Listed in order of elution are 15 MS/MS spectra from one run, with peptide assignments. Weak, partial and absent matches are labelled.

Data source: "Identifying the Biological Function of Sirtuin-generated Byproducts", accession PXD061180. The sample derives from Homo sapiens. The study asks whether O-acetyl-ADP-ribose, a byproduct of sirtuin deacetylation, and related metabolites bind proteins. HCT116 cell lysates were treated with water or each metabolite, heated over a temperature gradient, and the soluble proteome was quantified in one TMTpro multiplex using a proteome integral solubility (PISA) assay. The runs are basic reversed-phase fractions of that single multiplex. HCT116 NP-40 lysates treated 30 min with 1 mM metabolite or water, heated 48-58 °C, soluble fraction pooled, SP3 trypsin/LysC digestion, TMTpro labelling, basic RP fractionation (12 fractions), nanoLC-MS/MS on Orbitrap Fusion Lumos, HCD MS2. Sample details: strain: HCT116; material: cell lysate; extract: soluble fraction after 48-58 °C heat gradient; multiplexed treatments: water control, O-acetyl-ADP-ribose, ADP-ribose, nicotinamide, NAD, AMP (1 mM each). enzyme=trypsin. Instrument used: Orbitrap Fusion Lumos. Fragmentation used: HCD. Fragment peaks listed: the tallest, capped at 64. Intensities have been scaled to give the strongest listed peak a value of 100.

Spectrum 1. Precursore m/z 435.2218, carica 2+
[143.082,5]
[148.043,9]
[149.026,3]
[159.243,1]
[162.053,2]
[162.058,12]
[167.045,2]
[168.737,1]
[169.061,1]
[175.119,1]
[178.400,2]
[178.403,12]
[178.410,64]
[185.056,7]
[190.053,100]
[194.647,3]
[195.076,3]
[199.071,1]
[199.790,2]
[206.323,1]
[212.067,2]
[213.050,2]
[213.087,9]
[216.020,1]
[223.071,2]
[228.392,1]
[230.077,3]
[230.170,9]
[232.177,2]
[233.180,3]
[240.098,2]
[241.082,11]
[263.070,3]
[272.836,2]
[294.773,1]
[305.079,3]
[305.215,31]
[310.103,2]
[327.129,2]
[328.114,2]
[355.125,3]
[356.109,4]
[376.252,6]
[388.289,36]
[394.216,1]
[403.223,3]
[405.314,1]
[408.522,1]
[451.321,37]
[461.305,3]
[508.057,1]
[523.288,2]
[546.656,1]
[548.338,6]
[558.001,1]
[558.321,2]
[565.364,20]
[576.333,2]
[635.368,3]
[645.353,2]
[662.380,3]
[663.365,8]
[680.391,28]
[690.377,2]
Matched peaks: none
Sequence: none found

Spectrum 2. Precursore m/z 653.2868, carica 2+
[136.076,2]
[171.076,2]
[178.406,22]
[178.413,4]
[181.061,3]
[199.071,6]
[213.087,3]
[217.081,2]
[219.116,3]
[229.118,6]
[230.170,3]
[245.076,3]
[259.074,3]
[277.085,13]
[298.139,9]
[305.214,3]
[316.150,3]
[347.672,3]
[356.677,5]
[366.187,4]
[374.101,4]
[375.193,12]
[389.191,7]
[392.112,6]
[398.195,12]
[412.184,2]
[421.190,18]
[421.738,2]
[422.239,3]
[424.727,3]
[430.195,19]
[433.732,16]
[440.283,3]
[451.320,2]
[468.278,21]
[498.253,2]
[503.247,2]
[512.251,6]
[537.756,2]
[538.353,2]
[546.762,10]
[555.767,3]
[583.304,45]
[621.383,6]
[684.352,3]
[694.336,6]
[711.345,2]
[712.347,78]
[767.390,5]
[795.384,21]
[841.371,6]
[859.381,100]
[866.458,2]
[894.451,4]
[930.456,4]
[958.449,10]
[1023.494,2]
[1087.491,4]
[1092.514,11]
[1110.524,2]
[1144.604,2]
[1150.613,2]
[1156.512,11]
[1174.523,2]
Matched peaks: none
Sequence: unidentified

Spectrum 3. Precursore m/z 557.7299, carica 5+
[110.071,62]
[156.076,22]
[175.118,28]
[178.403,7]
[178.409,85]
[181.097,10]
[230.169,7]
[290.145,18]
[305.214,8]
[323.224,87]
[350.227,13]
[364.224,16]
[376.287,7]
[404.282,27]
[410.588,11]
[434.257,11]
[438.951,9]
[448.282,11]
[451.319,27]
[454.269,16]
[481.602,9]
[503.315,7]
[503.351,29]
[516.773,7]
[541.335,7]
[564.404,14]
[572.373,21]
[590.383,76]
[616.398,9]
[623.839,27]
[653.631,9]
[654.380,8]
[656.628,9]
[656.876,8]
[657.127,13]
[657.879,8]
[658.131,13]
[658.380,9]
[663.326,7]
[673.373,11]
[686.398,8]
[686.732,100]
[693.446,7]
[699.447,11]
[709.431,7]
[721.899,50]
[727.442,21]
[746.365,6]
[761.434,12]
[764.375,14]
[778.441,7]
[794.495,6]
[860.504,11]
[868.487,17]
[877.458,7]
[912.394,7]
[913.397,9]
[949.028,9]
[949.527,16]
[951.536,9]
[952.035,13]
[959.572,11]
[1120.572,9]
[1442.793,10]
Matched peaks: none
Sequence: none found

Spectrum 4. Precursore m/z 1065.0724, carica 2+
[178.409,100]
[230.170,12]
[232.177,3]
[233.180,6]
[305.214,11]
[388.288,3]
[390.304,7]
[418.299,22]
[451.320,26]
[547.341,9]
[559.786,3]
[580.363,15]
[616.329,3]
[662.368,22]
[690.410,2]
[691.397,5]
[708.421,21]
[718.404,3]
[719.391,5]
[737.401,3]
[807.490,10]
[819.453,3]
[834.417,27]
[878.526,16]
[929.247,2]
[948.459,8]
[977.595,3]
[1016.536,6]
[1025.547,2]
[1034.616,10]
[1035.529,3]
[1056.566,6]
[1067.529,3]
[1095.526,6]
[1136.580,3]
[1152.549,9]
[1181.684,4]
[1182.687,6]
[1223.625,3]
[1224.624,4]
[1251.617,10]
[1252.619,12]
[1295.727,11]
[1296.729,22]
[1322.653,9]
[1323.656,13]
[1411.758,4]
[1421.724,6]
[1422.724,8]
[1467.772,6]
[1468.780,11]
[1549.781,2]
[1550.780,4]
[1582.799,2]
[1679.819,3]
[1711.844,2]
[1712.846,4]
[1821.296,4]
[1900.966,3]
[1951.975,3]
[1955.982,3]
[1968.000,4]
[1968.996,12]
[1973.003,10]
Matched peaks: none
Sequence: none found

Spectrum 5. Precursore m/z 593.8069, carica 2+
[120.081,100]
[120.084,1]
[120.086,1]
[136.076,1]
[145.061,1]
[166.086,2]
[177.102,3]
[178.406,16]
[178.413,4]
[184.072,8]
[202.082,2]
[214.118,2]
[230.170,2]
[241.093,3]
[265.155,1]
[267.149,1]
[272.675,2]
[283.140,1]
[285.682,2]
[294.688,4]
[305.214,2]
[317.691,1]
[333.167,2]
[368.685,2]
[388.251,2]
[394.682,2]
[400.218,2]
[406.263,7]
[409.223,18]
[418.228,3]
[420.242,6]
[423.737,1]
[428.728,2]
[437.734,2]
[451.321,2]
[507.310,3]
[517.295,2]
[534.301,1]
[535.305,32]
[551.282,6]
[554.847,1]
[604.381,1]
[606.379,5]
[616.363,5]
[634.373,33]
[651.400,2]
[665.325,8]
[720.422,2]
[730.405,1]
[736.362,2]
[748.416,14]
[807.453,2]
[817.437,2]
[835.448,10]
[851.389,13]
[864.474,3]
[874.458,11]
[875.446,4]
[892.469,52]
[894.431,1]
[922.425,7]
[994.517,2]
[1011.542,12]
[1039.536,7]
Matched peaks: none
Sequence: unassigned

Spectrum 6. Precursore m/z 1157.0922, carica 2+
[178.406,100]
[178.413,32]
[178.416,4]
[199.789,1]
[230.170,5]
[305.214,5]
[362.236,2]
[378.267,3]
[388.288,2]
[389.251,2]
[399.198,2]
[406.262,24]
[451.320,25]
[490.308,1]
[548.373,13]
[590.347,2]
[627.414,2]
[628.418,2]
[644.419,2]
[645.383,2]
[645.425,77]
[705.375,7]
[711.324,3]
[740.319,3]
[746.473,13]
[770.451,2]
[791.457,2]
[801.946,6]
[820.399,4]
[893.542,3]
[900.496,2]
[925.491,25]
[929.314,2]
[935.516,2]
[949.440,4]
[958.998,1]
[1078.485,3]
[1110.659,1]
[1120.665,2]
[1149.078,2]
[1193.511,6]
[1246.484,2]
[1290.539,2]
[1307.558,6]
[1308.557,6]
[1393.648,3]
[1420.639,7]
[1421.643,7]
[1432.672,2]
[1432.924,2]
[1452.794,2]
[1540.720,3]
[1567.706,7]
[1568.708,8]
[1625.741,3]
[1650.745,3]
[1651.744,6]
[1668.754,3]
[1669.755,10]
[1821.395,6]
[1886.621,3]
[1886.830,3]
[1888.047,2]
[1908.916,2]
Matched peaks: none
Sequence: no reliable match

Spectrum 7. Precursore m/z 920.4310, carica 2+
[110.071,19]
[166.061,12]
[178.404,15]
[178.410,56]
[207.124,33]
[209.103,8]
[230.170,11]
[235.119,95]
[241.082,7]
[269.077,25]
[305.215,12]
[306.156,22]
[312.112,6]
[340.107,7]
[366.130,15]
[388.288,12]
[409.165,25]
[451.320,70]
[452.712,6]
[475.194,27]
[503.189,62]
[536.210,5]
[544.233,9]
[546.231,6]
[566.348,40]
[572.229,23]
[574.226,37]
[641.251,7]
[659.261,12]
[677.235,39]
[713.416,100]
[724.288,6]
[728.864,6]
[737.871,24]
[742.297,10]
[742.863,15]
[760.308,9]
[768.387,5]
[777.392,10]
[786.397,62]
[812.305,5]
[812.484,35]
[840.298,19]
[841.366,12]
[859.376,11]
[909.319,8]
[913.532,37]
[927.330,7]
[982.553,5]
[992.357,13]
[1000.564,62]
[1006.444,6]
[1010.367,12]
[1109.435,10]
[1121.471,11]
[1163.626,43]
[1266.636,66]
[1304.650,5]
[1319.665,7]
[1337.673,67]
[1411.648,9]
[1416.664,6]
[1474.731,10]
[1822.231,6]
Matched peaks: none
Sequence: no confident match

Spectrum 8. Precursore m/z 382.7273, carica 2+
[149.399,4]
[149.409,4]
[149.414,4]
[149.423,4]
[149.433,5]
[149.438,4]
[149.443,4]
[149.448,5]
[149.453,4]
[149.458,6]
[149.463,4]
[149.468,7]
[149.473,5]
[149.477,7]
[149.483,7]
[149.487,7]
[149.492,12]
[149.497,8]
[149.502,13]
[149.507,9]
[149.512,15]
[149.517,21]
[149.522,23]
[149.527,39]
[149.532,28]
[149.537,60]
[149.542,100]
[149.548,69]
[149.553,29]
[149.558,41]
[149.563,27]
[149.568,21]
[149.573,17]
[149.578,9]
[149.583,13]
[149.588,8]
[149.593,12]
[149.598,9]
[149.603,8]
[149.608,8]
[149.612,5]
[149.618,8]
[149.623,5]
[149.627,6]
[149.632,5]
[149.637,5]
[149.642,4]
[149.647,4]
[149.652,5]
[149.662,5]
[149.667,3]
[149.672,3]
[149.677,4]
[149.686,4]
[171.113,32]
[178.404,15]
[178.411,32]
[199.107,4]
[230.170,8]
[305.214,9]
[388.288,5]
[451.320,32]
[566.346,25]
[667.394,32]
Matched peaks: none
Sequence: not identified

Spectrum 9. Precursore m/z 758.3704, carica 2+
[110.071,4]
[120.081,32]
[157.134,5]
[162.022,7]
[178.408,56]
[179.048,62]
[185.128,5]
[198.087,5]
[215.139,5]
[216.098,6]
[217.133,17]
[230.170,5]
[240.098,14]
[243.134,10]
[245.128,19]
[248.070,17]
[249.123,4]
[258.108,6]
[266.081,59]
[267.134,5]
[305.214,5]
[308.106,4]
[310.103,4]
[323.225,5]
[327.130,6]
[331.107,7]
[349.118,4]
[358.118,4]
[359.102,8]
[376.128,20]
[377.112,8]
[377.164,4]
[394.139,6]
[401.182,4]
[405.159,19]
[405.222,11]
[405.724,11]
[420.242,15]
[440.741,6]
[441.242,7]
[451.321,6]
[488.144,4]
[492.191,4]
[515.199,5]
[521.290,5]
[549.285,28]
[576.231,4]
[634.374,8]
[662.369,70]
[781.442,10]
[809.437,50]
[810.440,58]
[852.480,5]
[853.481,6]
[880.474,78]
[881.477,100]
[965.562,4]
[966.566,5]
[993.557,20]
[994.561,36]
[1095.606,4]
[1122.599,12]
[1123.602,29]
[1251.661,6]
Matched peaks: none
Sequence: none found

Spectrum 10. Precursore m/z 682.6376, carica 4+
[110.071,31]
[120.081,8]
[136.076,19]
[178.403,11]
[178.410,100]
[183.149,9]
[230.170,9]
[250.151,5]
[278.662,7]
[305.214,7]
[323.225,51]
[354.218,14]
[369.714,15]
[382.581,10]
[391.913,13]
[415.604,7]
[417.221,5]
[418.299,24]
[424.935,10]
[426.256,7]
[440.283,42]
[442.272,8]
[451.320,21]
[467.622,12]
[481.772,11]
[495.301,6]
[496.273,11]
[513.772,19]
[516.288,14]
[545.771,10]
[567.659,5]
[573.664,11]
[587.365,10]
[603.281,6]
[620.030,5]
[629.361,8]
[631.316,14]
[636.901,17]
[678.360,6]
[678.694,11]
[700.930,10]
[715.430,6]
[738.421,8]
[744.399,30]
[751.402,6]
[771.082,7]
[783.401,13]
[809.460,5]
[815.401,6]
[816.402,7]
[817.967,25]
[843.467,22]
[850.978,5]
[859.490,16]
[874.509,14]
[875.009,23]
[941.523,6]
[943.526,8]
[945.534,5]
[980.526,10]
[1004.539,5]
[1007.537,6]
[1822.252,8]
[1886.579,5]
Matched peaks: none
Sequence: none found

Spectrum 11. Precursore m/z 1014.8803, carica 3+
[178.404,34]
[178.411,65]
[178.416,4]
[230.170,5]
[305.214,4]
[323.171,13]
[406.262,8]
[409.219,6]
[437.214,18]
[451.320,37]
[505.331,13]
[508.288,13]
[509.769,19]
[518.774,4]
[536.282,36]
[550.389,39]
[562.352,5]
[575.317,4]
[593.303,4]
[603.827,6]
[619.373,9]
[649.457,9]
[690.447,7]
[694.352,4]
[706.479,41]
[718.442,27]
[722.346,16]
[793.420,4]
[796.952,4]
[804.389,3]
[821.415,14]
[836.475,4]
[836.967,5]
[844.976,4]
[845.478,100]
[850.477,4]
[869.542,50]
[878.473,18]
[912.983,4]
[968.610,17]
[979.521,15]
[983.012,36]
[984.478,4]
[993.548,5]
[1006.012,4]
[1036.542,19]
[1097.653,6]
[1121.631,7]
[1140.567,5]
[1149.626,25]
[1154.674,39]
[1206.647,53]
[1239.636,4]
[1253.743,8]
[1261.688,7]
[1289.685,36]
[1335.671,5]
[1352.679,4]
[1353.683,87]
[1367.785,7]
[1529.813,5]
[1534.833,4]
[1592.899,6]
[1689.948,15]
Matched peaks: none
Sequence: unknown

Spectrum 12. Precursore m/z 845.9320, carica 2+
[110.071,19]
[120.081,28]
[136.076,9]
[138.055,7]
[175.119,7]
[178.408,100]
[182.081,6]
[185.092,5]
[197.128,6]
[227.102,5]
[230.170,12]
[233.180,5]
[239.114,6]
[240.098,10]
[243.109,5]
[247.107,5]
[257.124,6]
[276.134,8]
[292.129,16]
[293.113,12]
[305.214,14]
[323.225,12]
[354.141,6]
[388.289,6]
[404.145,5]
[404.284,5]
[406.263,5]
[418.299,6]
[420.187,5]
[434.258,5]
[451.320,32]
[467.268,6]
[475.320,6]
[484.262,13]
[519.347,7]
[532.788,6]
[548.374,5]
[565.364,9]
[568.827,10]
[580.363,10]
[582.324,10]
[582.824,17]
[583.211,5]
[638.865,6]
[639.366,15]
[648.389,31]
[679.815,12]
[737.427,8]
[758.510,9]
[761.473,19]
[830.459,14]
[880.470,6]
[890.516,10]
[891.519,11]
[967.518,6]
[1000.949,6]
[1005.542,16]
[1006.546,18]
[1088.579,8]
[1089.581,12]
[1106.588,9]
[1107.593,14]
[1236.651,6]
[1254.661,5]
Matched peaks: none
Sequence: unidentified

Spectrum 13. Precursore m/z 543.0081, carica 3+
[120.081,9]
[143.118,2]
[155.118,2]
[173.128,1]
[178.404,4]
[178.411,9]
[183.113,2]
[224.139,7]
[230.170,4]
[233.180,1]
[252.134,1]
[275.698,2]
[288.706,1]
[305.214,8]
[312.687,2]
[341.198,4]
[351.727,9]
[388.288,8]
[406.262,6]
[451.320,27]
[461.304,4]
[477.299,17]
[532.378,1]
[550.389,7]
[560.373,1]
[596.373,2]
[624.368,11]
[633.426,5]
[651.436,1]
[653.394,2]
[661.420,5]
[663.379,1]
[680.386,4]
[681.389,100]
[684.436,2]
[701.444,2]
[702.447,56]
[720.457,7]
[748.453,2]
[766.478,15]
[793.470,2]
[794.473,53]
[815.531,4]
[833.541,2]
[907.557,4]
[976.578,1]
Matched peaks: 451.320 (y1 +K[TMTpro]), 651.436 (y3 +LS), 766.478 (y4 +D), 661.420 (b3 +[TMTpro]-SLR), 748.453 (b4 +S), 976.578 (b6 +LD), 633.426 (a3), 305.214 (intact tag)
Sequence: [TMTpro]-SLRSLDLSK[TMTpro]
Probability correct: 0.50
Alternative assignments: -

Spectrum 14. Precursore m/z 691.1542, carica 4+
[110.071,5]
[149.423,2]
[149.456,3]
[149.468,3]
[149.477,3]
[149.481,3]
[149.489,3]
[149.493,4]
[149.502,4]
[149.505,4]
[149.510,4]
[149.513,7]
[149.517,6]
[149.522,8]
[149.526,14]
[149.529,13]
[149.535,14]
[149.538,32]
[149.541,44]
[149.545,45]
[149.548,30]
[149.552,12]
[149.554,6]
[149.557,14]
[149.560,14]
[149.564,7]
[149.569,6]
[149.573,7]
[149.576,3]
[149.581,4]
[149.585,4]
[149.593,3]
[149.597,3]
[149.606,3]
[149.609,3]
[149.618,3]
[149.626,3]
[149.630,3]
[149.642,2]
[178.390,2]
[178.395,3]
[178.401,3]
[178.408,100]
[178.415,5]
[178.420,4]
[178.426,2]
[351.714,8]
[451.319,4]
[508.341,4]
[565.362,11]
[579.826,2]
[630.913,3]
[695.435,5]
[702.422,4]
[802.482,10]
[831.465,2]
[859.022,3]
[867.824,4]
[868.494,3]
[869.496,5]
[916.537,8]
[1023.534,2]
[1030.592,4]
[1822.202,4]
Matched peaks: none
Sequence: none found

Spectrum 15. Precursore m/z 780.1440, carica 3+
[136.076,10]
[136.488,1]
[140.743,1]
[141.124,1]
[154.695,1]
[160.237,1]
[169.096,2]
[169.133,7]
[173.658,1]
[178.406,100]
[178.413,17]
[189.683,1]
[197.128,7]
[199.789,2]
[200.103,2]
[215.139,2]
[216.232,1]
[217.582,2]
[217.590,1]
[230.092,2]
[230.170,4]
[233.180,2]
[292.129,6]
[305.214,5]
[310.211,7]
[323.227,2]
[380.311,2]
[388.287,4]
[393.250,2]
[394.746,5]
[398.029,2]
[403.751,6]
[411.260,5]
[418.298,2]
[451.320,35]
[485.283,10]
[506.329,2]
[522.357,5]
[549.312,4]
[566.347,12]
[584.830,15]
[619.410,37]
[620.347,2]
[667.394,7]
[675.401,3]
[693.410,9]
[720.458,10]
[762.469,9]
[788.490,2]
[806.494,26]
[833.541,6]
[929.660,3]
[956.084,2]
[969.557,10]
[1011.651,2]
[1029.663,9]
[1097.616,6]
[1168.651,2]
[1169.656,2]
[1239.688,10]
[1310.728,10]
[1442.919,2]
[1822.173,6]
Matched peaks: none
Sequence: unassigned
Seems to contain ions of: [TMTpro]-ISSTLYQAAAPVLTPAK[TMTpro] (3+, m/z 780.47): 451.320 (y1), 522.357 (y2), 619.410 (y3), 693.410 (b4), 720.458 (y4), 806.494 (b5), 833.541 (y5), 969.557 (b6), 1029.663 (y7), 1097.616 (b7), 1168.651 (b8), 1239.688 (b9), 1310.728 (b10)